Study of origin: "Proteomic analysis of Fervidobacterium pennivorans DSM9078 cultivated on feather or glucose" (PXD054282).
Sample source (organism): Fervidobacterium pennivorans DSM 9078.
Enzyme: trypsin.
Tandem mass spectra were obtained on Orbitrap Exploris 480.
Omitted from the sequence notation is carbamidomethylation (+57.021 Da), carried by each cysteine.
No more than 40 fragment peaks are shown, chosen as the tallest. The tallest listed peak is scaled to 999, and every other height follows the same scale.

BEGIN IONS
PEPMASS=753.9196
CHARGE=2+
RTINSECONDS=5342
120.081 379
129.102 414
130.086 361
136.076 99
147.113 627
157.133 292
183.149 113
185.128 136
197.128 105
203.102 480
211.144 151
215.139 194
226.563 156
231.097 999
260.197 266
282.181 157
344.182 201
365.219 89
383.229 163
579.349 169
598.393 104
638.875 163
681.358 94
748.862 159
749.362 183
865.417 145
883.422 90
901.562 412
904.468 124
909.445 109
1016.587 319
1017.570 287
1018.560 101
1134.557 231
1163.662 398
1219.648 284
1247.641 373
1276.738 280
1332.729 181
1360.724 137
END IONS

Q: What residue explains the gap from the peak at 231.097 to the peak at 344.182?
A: The difference is 113.085, which corresponds to leucine or isoleucine (L/I), residue mass 113.084.

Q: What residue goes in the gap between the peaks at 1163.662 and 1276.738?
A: Taking the difference yields 113.076, in agreement with leucine or isoleucine (L/I), residue mass 113.084.

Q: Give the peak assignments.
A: 120.08 (imm(F)), 129.10 (y(1)-H2O), 130.09 (y(1)-NH3), 147.11 (y(1)), 157.13 (AI-CO internal), 185.13 (AI internal), 203.10 (a(2)), 231.10 (b(2)), 260.20 (y(2)), 344.18 (b(3)), 598.39 (y(6)), 638.88 (y(11)^2), 901.56 (y(8)), 909.45 (b(7)), 1016.59 (y(9)), 1134.56 (b(10)), 1163.66 (y(10)), 1219.65 (a(11)), 1247.64 (b(11)), 1276.74 (y(11)), 1332.73 (a(12)), 1360.72 (b(12))

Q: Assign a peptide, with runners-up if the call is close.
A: TELFDFRPGAIIK
Conf.: 99%

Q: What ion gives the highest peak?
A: The signal at m/z 231.097 is annotated b(2): the first 2 residues (TE), charge 1+.

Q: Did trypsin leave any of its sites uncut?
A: Missed sites: 0.